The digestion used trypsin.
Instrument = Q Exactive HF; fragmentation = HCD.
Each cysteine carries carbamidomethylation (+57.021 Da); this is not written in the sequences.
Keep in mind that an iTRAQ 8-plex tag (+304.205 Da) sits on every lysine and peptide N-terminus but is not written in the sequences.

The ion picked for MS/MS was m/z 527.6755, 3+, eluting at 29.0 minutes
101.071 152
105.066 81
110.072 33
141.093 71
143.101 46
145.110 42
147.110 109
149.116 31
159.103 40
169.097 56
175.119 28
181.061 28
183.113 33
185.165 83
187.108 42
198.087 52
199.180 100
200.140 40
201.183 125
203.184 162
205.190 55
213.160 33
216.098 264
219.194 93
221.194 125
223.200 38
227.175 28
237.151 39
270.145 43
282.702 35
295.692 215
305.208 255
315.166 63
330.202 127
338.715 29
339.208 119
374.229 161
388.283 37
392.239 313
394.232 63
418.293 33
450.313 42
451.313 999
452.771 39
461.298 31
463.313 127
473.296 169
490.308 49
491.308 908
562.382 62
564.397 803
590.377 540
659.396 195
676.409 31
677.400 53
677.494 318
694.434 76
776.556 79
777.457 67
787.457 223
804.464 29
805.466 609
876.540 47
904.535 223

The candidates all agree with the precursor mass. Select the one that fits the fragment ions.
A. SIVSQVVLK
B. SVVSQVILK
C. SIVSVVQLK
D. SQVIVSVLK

Answer: B, SVVSQVILK.

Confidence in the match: confident
Labelled peaks: 451.313 y(1) | 564.397 y(2) | 282.702 y(2)++ | 776.556 y(4) | 392.239 b(1) | 491.308 b(2) | 590.377 b(3) | 677.400 b(4) | 805.466 b(5) | 904.535 b(6) | 473.296 b(2)-H2O | 659.396 b(4)-H2O | 787.457 b(5)-H2O | 463.313 a(2) | 562.382 a(3) | 876.540 a(6) | 169.097 int(VS-H2O) | 187.108 int(VS) | 198.087 int(SQ-H2O) | 199.180 int(IL-CO) | 216.098 int(SQ) | 227.175 int(IL) | 315.166 int(VSQ) | 101.071 immonium Q | 305.208 cleaved tag